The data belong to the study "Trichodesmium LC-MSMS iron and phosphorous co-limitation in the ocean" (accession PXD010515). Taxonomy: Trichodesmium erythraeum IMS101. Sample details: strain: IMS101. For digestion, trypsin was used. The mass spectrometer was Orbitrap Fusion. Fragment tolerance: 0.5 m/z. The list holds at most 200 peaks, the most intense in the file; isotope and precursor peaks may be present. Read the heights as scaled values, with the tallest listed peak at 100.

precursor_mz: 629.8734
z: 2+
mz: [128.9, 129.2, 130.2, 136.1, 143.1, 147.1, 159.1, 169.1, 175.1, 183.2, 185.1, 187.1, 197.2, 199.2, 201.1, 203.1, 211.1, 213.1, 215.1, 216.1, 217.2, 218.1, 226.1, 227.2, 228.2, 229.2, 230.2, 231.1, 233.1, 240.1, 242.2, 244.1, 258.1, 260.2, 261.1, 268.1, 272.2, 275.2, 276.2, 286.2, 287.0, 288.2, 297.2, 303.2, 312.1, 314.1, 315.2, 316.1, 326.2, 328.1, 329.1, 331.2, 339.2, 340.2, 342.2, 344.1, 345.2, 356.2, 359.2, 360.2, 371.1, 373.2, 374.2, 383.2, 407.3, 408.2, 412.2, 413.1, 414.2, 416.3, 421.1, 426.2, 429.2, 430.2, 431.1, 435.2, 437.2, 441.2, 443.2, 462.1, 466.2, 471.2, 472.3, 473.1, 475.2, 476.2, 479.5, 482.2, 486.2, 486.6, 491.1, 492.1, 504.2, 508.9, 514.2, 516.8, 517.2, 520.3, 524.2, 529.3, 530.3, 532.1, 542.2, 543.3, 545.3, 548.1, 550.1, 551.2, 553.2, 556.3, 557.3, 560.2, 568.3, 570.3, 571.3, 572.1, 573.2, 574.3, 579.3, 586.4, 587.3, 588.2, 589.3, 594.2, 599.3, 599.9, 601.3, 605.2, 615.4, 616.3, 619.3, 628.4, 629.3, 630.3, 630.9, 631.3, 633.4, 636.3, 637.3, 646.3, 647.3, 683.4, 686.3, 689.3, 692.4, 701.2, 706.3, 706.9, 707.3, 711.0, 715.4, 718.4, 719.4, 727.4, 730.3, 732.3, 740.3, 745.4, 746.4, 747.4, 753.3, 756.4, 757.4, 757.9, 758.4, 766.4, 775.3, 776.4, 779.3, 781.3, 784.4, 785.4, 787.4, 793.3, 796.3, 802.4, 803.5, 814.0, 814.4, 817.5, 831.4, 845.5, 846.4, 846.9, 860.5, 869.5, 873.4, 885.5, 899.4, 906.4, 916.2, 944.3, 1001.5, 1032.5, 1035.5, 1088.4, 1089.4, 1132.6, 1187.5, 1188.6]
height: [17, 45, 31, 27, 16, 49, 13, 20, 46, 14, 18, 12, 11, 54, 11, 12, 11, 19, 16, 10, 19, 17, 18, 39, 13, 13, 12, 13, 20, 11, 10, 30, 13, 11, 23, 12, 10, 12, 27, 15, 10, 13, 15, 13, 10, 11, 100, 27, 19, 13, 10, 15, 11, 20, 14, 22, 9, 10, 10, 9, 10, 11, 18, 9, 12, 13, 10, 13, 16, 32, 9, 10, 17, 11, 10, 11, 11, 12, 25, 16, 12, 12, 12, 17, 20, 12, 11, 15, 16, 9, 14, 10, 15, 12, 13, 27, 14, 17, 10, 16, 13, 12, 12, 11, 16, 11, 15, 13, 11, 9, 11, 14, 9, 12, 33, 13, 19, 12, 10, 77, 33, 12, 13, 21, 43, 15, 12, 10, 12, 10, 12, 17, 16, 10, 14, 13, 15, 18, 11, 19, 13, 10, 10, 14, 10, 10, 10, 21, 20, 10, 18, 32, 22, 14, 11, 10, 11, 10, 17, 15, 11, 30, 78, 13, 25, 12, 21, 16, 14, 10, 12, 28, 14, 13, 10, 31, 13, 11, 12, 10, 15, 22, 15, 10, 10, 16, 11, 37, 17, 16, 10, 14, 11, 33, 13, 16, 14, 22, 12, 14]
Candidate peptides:
1) LLFKEDVVPAK (prob. 99%)
Modifications: none; Mass error: -0.8 ppm; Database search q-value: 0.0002; Order not shown by the fragments: E5-D6
Assignments:
y1: 147.1
y2: 218.1
y3: 315.2
y4: 414.2
y7: 757.4
y8: 885.5
y9: 1032.5
b2: 227.2
b3: 374.2
b6: 746.4
b7: 845.5
y1-H2O: 129.2
y3-H2O: 297.2
b3-H2O: 356.2
a2: 199.2
b7 13C: 846.4